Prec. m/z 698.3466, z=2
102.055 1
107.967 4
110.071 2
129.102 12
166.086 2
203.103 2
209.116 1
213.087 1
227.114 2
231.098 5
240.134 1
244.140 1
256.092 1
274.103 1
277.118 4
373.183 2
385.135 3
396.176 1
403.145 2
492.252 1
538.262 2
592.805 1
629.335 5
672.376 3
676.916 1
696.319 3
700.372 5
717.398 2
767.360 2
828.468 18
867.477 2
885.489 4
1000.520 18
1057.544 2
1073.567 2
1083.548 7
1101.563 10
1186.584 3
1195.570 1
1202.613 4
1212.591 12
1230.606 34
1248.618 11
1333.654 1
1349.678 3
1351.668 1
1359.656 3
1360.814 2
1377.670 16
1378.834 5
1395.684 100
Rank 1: SREKQAKGDTEF, probability 0.99
Modifications: none
Chemical formula: C58H94N18O22
Calculated mass: 1394.6790 Da
Precursor error: -0.3 ppm
Matched intensity: 74%
Bond coverage: 9 of 11
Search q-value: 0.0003
Source protein: Calcyclin-binding protein (CACYBP, Q9HB71)
Residues whose order the peaks leave open: S1-R2, K4-Q5
Matched peaks: 166.086 -> y1+ +F; 396.176 -> y3+ +TE; 696.319 -> y6+ +KGD; 767.360 -> y7+ +A; 244.140 -> b2+ +SR; 373.183 -> b3+ +E; 629.335 -> b5+ +KQ; 700.372 -> b6+ +A; 828.468 -> b7+ +K; 885.489 -> b8+ +G; 1000.520 -> b9+ +D; 1101.563 -> b10+ +T; 1230.606 -> b11+ +E; 277.118 -> y2-H2O+; 227.114 -> b2-NH3+; 867.477 -> b8-H2O+; 492.252 -> b9-NH3++; 1083.548 -> b10-H2O+; 1212.591 -> b11-H2O+; 672.376 -> a6+; 1073.567 -> a10+; 1202.613 -> a11+; 1395.684 -> precursor+; 256.092 -> internal GDT-H2O; 274.103 -> internal GDT; 403.145 -> internal GDTE; 102.055 -> imm E

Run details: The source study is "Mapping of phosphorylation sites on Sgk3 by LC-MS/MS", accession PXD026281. Taxon: Homo sapiens. Experimental condition: strain: HEK 293T cells (expression host); material: purified recombinant Sgk3 protein; extract: GluC digest. Protease for the digest: Glu-C. The mass spectrometer used for acquisition was Q Exactive. Fragment peaks have been charge-reduced to 1+ wherever their charge could be determined.